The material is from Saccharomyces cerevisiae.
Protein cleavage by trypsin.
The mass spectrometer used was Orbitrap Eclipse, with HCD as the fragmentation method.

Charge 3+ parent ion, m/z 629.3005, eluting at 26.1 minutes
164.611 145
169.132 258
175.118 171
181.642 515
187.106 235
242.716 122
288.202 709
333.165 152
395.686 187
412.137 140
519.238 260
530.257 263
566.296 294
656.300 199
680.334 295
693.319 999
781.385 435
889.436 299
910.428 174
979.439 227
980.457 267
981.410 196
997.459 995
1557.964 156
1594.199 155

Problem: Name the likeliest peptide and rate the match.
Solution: KDTQGYPVSETNYDIR, probability 0.99

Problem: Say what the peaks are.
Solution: {"y1": 175.118, "y2": 288.202, "y4": 566.296, "y5": 680.334, "y6": 781.385, "y7": 910.428, "y8": 997.459, "b5": 530.257, "b6": 693.319, "b7++": 395.686, "b8": 889.436, "y8-H2O": 979.439, "int VS": 187.106}

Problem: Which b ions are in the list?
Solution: b5, b6, b7 and b8.

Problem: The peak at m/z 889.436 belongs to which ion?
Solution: The m/z 889.436 peak is b8, meaning the first 8 residues (KDTQGYPV), charge 1+.